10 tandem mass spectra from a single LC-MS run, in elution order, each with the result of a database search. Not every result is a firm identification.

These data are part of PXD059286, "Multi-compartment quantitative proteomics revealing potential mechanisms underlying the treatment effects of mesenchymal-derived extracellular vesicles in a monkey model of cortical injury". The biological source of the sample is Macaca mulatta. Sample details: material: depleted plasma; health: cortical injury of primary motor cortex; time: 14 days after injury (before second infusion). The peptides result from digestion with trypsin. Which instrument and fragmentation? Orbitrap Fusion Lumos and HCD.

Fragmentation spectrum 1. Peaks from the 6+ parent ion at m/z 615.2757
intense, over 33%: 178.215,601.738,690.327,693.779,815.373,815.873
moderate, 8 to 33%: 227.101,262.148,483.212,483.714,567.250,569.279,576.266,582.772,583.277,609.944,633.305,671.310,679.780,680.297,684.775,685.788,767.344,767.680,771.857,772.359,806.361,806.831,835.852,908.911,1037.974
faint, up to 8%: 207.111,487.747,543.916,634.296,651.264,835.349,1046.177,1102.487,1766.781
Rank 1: C(cam)DNC(cam)RRPGGEPSPEGTTGQSYNQYSQRYHQR with an M+1 precursor (very likely); or C(cam)DNC(cam)RRPGGEPSPEGTTGQ(deam)SYNQYSQRYHQR (long shot)
The extra dalton could be deamidation or an isotope peak.
Share of listed intensity explained: 62%
Species: Macaca mulatta
Residues the ladder does not order: C1-E10, P11-S12, P13-E14, T16-Q19, S25-R31
Marked peaks (top candidate): 487.747: y7^2, 569.279: y8^2, 633.305: y9^2, 690.327: y10^2, 771.857: y11^2, 815.373: y12^2, 543.916: y12^3, 767.344: y19^3, 601.738: b10^2, 693.779: b12^2, 806.831: b14^2, 835.349: b15^2, 806.361: y12-H2O^2, 684.775: b12-H2O^2, 227.101: int EP, 767.680: y19^3+i, 772.359: y11^2+i, 815.873: y12^2+i, 835.852: b15^2+i

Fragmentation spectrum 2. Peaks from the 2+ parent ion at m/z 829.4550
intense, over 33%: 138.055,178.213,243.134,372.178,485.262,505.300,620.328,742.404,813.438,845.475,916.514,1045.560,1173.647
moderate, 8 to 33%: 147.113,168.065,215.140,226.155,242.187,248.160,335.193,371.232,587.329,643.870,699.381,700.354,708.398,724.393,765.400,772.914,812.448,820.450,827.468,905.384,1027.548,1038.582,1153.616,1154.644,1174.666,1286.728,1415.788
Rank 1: IEELKEAPKN(deam)GISTK (near certain)
Share of listed intensity explained: 83%
Residues the ladder does not order: P8-K9, G11-I12
Marked peaks: 147.113: y1, 248.160: y2, 335.193: y3, 505.300: y5, 620.328: y6, 845.475: y8, 916.514: y9, 1045.560: y10, 1173.647: y11, 587.329: y11^2, 1286.728: y12, 643.870: y12^2, 1415.788: y13, 708.398: y13^2, 772.914: y14^2, 243.134: b2, 372.178: b3, 485.262: b4, 742.404: b6, 813.438: b7, 1038.582: b9, 1153.616: b10, 827.468: y8-H2O, 1027.548: y10-H2O, 699.381: y13-H2O^2, 724.393: b6-H2O, 215.140: a2, 820.450: p-H2O^2, 226.155: int PK, 242.187: int LK, 371.232: int ELK

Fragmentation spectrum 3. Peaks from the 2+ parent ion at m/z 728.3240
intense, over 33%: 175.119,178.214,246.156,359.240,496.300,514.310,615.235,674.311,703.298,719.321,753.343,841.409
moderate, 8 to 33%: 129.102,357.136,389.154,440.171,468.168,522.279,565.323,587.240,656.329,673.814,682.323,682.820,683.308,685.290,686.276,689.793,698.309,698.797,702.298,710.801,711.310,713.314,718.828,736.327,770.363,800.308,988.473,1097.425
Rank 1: SVQEFANC(cam)HLAR and an aluminium ion in place of three protons (+23.958 Da), position not fixed by the fragments (very likely)
Marked peaks: 175.119: y1, 246.156: y2, 359.240: y3, 496.300: y4, 656.329: y5, 770.363: y6, 841.409: y7, 988.473: y8, 468.168: b4, 615.235: b5, 686.276: b6, 800.308: b7, 753.343: y6-NH3, 440.171: a4, 587.240: a5, 719.321: p-H2O^2

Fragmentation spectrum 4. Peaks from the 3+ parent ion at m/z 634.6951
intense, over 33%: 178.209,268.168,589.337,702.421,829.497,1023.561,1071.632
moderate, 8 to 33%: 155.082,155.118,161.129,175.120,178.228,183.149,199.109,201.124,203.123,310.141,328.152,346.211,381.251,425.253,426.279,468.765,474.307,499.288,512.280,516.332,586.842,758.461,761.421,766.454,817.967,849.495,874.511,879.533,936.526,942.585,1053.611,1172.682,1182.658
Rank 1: unknown

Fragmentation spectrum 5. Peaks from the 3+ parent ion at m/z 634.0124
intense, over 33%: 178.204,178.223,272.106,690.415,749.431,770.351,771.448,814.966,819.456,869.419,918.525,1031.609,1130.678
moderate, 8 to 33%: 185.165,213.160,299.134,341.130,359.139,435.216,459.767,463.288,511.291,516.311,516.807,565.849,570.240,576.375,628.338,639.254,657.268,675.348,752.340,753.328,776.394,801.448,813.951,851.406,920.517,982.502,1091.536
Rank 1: C(pyrocam)KSPNSIVIVENLTSKK (likely)
Marked peaks: 463.288: y4, 576.375: y5, 690.415: y6, 819.456: y7, 918.525: y8, 459.767: y8^2, 1031.609: y9, 516.311: y9^2, 1130.678: y10, 565.849: y10^2, 771.448: y14^2, 814.966: y15^2, 272.106: b2, 359.139: b3, 570.240: b5, 657.268: b6, 770.351: b7, 869.419: b8, 435.216: b8^2, 982.502: b9, 801.448: y7-H2O, 341.130: b3-H2O, 639.254: b6-H2O, 752.340: b7-H2O, 753.328: b7-NH3, 851.406: b8-H2O, 628.338: p-NH3^3, 185.165: int IV-CO, 213.160: int IV, 299.134: int SPN, 511.291: int PNSIV

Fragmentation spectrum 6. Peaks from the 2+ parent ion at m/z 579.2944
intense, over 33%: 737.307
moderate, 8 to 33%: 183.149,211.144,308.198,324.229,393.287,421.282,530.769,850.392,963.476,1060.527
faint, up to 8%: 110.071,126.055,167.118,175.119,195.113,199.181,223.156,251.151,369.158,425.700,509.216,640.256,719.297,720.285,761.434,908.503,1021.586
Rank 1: PPLLPMSC(cam)SR (near certain)
Share of listed intensity explained: 94%
Specificity: one end was not made by the enzyme
Residues the ladder does not order: S7-S9
Marked peaks: 175.119: y1, 509.216: y4, 640.256: y5, 737.307: y6, 369.158: y6^2, 850.392: y7, 425.700: y7^2, 963.476: y8, 1060.527: y9, 530.769: y9^2, 195.113: b2, 308.198: b3, 421.282: b4, 719.297: y6-H2O, 720.285: y6-NH3, 167.118: a2, 393.287: a4, 183.149: int PL-CO, 211.144: int PL, 324.229: int PLL

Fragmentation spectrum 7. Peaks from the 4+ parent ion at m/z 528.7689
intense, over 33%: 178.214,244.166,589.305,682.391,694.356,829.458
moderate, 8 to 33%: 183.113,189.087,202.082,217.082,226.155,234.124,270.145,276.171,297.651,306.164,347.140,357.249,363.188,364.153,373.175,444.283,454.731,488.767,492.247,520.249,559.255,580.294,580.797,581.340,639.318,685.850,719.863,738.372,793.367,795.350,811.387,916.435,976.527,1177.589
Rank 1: FKSEFS(-h2o)QVSNFFTHSLPK (likely); or FKSEFSQVS(-h2o)NFFTHSLPK (long shot)
Same sequence; the site is what is uncertain.
Species: Macaca mulatta
Marked peaks (top candidate): 244.166: y2, 357.249: y3, 444.283: y4, 581.340: y5, 682.391: y6, 829.458: y7, 976.527: y8, 488.767: y8^2, 589.305: y10^2, 276.171: b2, 492.247: b4, 639.318: b5, 226.155: y2-H2O, 580.294: y10-H2O^2, 580.797: y10-NH3^2, 694.356: y12-NH3^2, 189.087: int SE-CO, 202.082: int SN, 217.082: int SE, 364.153: int SEF

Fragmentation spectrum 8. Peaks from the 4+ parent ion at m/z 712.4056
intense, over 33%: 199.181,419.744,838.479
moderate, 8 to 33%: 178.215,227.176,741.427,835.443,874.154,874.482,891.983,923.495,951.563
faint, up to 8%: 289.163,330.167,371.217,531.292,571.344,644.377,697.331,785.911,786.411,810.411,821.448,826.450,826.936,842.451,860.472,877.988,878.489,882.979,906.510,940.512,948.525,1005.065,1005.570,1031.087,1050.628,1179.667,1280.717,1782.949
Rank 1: LLSGSNTLHLVSTTK(me)TEVIPPLIENR (long shot)
Marked peaks: 289.163: y2, 531.292: y4, 644.377: y5, 741.427: y6, 371.217: y6^2, 838.479: y7, 419.744: y7^2, 951.563: y8, 1050.628: y9, 1179.667: y10, 1280.717: y11, 1031.087: y18^2, 874.154: y24^3, 227.176: b2, 923.495: b9, 948.525: b18^2, 1005.065: b19^2, 821.448: y7-NH3, 199.181: a2, 330.167: int TEV, 874.482: y24^3+i, 1005.570: b19^2+i

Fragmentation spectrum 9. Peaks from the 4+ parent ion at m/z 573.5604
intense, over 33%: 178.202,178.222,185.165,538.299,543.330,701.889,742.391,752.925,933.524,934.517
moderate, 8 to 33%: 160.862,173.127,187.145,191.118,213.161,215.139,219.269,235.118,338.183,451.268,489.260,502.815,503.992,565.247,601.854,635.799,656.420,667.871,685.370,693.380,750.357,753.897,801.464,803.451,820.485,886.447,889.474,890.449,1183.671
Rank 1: HPTLNKITPSLAEFGFSLYR (very likely)
Share of listed intensity explained: 26%
Specificity: one end was not made by the enzyme
Residues the ladder does not order: H1-P2, T3-L11, A12-E13, Y19-R20
Marked peaks: 338.183: y2, 451.268: y3, 538.299: y4, 685.370: y5, 742.391: y6, 235.118: b2, 601.854: b11^2, 701.889: b13^2, 693.380: b13-NH3^2

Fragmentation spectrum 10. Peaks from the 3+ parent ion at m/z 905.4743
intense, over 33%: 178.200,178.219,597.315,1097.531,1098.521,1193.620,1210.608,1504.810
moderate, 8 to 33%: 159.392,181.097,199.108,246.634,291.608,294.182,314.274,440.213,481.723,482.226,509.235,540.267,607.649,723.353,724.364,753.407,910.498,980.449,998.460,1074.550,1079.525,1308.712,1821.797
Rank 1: AHGVQTESSTVIPTLPGETLTYVWK (very likely)
Share of listed intensity explained: 53%
Specificity: one end was not made by the enzyme
Residues the ladder does not order: A1-E7, S8-T10, P13-L15, P16-E18, T19-K25
Marked peaks: 910.498: y7, 1193.620: y10, 597.315: y10^2, 1504.810: y13, 723.353: b7, 998.460: b10, 1097.531: b11, 1210.608: b12, 980.449: b10-H2O, 1079.525: b11-H2O, 540.267: b11-H2O^2, 181.097: int PT-H2O, 199.108: int PT